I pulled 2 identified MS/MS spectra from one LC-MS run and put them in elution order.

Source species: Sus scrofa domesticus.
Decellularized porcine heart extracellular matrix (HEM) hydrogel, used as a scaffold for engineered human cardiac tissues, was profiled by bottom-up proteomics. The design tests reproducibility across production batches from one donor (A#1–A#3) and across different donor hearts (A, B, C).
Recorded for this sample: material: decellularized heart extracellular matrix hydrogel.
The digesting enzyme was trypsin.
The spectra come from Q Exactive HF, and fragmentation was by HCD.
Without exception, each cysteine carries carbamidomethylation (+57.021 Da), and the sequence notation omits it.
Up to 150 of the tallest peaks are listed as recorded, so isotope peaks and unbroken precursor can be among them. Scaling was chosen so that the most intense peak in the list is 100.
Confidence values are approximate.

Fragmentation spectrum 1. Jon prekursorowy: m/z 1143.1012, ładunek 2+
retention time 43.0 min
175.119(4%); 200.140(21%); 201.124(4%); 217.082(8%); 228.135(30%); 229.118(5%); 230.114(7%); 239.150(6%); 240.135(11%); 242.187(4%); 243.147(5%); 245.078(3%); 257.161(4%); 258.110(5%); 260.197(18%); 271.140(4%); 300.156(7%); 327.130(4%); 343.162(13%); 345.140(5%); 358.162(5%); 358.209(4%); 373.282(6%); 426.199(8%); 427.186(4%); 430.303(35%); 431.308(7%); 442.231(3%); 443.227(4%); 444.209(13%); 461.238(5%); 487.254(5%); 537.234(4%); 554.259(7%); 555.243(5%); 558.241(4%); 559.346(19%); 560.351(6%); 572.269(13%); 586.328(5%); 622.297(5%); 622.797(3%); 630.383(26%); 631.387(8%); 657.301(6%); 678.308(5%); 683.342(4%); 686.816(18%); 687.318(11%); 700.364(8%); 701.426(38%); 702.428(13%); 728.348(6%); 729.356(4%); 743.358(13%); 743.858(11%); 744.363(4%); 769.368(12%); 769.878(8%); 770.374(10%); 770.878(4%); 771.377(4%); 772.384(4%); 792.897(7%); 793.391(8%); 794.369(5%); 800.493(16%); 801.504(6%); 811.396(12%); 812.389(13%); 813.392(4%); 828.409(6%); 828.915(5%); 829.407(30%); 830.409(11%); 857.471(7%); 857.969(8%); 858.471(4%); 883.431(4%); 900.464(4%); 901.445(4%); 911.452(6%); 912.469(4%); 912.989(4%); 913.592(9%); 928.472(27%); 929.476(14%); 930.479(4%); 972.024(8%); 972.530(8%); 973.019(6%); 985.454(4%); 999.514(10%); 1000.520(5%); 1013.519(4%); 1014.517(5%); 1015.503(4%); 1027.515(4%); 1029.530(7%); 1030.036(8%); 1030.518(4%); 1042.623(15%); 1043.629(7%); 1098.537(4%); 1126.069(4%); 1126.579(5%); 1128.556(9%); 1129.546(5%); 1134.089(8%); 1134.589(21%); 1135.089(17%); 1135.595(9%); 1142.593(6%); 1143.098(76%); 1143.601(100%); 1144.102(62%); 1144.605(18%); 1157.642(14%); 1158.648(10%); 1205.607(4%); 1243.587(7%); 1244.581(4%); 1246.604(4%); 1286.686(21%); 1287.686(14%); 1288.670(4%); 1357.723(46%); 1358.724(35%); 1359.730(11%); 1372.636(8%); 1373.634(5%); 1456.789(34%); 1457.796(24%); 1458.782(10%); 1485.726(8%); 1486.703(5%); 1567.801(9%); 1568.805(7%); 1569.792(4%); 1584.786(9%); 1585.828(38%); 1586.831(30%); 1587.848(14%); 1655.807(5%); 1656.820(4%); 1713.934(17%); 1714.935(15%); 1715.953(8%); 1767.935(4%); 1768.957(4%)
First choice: NLDTQKEVAEDELVAAEGLLK
Certainty: 99%
Close rivals: -
PTMs: none; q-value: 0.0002; Order not shown by the fragments: N1-L2, L20-K21
Annotated peaks: a2 200.14; int. LD-CO 201.12; int. DT 217.08; b2 228.14; int. LD 229.12; int. TQ 230.11; y2-H2O 242.19; int. ED 245.08; int. QK 257.16; int. AEG 258.11; y2 260.20; int. EVA 300.16; int. DTQ-H2O 327.13; b3 343.16; int. DTQ 345.14; int. DEL 358.16; int. TQK 358.21; y3 373.28; b4-H2O 426.20; b4-NH3 427.19; y4 430.30; y4 isotope 431.31; b4 444.21; int. TQKE 487.25; b5-H2O 554.26; b5-NH3 555.24; y5 559.35; y5 isotope 560.35; b5 572.27; b11++ 622.30; b11++ isotope 622.80; y6 630.38; y6 isotope 631.39; b12-NH3++ 678.31; b6-NH3 683.34; b12++ 686.82; b12++ isotope 687.32; b6 700.36; y7 701.43; y7 isotope 702.43; b13++ 743.36; b13++ isotope 743.86; b13++ 2nd isotope 744.36; b14++ 792.90; b14++ isotope 793.39; y8 800.49; b7-H2O 811.40; b7-NH3 812.39; b7-NH3 isotope 813.39; b15++ 828.41; b15++ isotope 828.92; b7 829.41; b7 isotope 830.41; y16++ 857.47; y16++ isotope 857.97; y16++ 2nd isotope 858.47; b8-NH3 911.45; y17-NH3++ 912.99; b8 928.47; b8 isotope 929.48; b8 2nd isotope 930.48; y18++ 972.02; y18++ isotope 972.53; b9 999.51; b9 isotope 1000.52; y19++ 1029.53; y19++ isotope 1030.04; y10 1042.62; y10 isotope 1043.63; b10 1128.56; parent-H2O++ 1134.09; parent-NH3++ 1134.59; parent-NH3++ isotope 1135.09; parent-NH3++ 2nd isotope 1135.60; parent++ 1143.10; parent++ isotope 1143.60; parent++ 2nd isotope 1144.10; parent++ 3rd isotope 1144.61; y11 1157.64; y11 isotope 1158.65; b11 1243.59; b11 isotope 1244.58; y12 1286.69; y12 isotope 1287.69; y13 1357.72; y13 isotope 1358.72; y13 2nd isotope 1359.73; b12 1372.64; b12 isotope 1373.63; y14 1456.79; y14 isotope 1457.80; b13 1485.73; b14 1584.79; y15 1585.83; y15 isotope 1586.83; b15 1655.81; b15 isotope 1656.82; y16 1713.93; y16 isotope 1714.94; y16 2nd isotope 1715.95

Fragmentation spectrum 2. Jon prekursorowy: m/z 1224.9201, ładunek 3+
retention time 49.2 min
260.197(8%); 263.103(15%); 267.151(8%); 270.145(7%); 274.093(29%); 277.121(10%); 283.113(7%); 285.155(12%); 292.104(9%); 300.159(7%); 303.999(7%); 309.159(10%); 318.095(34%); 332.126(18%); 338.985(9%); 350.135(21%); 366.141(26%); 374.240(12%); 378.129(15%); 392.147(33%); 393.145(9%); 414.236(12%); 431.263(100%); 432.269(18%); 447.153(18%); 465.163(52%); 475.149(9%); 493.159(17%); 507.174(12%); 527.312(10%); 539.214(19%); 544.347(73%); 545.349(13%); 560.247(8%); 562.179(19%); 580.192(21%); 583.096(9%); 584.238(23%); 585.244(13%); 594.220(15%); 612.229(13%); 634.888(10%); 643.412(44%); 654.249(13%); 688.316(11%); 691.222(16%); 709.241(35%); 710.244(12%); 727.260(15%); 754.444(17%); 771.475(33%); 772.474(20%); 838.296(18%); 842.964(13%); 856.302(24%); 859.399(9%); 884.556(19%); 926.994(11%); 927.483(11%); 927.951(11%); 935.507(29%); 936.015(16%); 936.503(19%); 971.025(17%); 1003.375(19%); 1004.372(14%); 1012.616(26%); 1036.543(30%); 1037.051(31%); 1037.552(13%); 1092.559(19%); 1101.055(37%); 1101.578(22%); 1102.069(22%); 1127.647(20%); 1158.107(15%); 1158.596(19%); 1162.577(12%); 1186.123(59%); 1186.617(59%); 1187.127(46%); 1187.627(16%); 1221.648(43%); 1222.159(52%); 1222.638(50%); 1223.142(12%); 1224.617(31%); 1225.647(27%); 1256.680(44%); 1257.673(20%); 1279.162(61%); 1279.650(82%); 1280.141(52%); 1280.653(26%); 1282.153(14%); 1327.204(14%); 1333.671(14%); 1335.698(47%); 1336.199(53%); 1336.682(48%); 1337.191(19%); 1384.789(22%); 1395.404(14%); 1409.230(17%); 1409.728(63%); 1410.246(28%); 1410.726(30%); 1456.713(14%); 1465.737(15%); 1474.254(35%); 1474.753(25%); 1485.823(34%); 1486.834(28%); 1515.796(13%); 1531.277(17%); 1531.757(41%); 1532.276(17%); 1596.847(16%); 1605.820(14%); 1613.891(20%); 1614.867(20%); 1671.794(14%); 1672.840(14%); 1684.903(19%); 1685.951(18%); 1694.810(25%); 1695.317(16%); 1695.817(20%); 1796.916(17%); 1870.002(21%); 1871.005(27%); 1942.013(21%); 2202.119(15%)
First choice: FSDDFDEFLDAGIEMAGQAQTKEDQIQVIGNLK
Certainty: 98%
Close rivals: -
PTMs: none; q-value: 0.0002; Order not shown by the fragments: F1-D3, G12-I13, G17-Q18, L32-K33
Annotated peaks: y2 260.20; int. DF 263.10; int. EF 277.12; int. IGN 285.16; int. LDA 300.16; int. SDD 318.10; b3-H2O 332.13; b3 350.14; y3 374.24; int. DDF 378.13; int. FDE 392.15; y4-NH3 414.24; y4 431.26; y4 isotope 432.27; b4-H2O 447.15; b4 465.16; int. DDFD 493.16; int. DFDE 507.17; y5-NH3 527.31; int. FDEF 539.21; y5 544.35; y5 isotope 545.35; a5 584.24; a5 isotope 585.24; b5-H2O 594.22; b5 612.23; y6 643.41; b6-H2O 709.24; b6-H2O isotope 710.24; b6 727.26; y7-NH3 754.44; y7 771.48; y7 isotope 772.47; b7-H2O 838.30; y15++ 842.96; b7 856.30; y8 884.56; y17-NH3++ 926.99; y17++ 935.51; y17++ isotope 936.02; y18++ 971.03; b8 1003.38; b8 isotope 1004.37; y9 1012.62; y19++ 1036.54; y19++ isotope 1037.05; y19++ 2nd isotope 1037.55; y20-NH3++ 1092.56; y20++ 1101.06; y10 1127.65; y22++ 1186.12; y22++ isotope 1186.62; y22++ 2nd isotope 1187.13; y22++ 3rd isotope 1187.63; y23++ 1221.65; y23++ isotope 1222.16; y11 1256.68; y11 isotope 1257.67; y24++ 1279.16; y25++ 1335.70; y25++ isotope 1336.20; y12 1384.79; y26++ 1409.23; y13 1485.82; y13 isotope 1486.83; y28++ 1531.28; y14-NH3 1596.85; y14 1613.89; y15 1684.90; y17 1870.00; y17 isotope 1871.01